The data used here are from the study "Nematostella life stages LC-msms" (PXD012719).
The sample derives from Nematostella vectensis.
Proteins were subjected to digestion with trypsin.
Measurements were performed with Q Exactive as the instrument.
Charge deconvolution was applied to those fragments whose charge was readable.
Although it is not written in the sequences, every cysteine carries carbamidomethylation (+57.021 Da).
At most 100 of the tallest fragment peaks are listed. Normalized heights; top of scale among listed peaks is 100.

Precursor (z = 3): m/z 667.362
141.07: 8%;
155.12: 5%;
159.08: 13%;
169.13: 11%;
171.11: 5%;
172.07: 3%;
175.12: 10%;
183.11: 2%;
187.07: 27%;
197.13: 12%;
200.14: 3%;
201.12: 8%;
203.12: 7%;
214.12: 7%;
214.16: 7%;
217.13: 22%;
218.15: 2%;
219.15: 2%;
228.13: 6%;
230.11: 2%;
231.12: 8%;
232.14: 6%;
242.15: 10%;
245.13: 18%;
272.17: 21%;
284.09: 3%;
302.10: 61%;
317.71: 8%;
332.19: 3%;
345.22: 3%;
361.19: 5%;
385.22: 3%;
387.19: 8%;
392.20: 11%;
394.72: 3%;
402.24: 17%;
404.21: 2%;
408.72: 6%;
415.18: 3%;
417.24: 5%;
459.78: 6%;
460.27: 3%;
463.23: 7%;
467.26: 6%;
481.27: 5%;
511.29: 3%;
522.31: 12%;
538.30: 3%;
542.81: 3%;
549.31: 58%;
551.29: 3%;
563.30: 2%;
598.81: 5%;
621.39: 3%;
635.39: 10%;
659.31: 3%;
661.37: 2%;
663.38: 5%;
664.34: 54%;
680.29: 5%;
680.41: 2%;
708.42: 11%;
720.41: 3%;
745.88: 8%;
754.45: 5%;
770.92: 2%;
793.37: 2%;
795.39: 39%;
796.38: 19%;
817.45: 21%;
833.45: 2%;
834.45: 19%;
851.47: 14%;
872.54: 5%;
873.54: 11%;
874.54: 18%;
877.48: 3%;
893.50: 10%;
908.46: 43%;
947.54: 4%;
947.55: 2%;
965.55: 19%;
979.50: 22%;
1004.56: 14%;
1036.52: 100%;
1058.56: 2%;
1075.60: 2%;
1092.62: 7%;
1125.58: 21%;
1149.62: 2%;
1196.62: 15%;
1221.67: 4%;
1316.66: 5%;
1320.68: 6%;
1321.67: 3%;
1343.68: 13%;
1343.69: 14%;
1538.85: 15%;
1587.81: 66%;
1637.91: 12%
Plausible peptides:
1. QLKNPVGNIGALMDFGLGR	99%
Formula: C88H146N26O25S | Share of listed intensity explained: 45% | Bond coverage: 13 of 18 | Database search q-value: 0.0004 | From protein: Very long-chain specific acyl-CoA dehydrogenase, mitochondrial (NEMVEDRAFT_v1g226991, A7SA87) | Protein positions: 416-434 | Organism: Nematostella vectensis | Residues whose order the peaks leave open: Q1-L2, K3-V6, G7-N8
Fragment ions: 169.13 = int PV-CO; 171.11 = int IG; 172.07 = int GN; 175.12 = y1; 197.13 = int PV; 200.14 = int NI-CO; 214.16 = a2; 228.13 = int NI; 232.14 = y2; 242.15 = b2; 332.19 = b6-NH3^2; 345.22 = y3; 385.22 = y4-NH3; 402.24 = y4; 417.24 = b8-H2O^2; 467.26 = b4-NH3; 481.27 = int PVGNI; 511.29 = b10^2; 538.30 = b11-NH3^2; 549.31 = y5; 663.38 = b6-NH3; 664.34 = y6; 680.41 = b6; 720.41 = b7-NH3; 795.39 = y7; 833.45 = b8-H2O; 834.45 = b8-NH3; 851.47 = b8; 908.46 = y8; 947.54 = b9-NH3; 979.50 = y9; 1004.56 = b10-NH3; 1036.52 = y10; 1075.60 = b11-NH3; 1092.62 = b11; 1149.62 = y11; 1320.68 = y13